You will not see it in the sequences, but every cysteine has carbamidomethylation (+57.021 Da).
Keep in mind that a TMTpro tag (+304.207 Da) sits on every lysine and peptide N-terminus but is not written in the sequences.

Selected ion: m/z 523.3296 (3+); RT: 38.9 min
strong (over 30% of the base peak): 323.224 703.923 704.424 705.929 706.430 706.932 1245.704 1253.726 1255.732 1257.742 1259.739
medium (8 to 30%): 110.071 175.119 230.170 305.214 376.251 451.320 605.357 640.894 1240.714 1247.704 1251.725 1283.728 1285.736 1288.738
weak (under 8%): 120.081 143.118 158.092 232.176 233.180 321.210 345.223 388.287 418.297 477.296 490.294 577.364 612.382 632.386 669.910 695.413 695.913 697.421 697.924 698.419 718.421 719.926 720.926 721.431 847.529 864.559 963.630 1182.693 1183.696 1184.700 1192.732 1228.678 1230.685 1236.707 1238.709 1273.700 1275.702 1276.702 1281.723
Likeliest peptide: ATQVSKGIR 0.99
Elemental formula: C56[13C]14H124N16[15N]4O19
Precursor mass error: -2.1 ppm
Explained intensity: 19%
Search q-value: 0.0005
Observed mass: 1566.967 Da
Order taken from the database: S5-K6
Fragment assignments: 158.092 is y(1)-NH3; 175.119 is y(1); 305.214 is cleaved tag; 345.223 is y(3); 376.251 is b(1); 477.296 is b(2); 577.364 is a(3); 605.357 is b(3); 612.382 is b(6)++; 632.386 is b(7)-NH3++; 640.894 is b(7)++; 704.424 is b(4); 847.529 is y(5)-NH3; 864.559 is y(5); 963.630 is y(6); 1192.732 is y(8)

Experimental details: Sample origin: Homo sapiens. The sample was digested using trypsin. Instrument = Orbitrap Exploris 480; fragmentation = HCD.